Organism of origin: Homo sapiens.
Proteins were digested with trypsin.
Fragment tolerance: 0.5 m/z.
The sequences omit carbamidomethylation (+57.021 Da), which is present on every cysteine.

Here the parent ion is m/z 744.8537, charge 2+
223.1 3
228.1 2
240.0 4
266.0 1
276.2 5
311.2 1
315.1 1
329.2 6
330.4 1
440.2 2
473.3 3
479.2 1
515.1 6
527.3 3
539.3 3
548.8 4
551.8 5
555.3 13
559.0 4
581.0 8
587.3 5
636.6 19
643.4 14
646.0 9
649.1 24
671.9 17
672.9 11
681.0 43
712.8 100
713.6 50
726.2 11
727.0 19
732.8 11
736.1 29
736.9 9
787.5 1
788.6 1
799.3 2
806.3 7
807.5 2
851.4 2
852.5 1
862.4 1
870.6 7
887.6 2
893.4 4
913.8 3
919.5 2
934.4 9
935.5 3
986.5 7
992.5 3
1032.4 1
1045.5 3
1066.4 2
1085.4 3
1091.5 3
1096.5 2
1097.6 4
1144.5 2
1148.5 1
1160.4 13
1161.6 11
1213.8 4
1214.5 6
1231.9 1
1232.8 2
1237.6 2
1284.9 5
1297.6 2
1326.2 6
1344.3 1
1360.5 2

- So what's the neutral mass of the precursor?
  First m/z − 1.00728, then × 2: 1487.693 Da.

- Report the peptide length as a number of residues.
  Residue count: 12.

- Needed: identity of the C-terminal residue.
  Lysine, written K.

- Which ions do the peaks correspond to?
  276.2 (y2); 934.4 (y7); 1160.4 (y9); 581.0 (y9^2+); 1360.5 (y11); 681.0 (y11^2+); 329.2 (b3); 555.3 (b5); 1213.8 (b10); 1045.5 (y8-18); 527.3 (a5); 671.9 (b11^2+ or y11-18^2+); 736.1 (p-18^2+); 935.5 (y7 M+1); 1161.6 (y9 M+1)

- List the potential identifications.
  KAEPEPM[+15.9949]REEEK
Confidence: 95%

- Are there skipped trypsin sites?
  2: after K1 and R8.

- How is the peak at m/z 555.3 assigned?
  What appears at m/z 555.3 is b5, namely the first 5 residues (KAEPE), charge 1+.

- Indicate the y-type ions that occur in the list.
  y2, y7, y9 and y11.

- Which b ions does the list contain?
  b3, b5 and b10.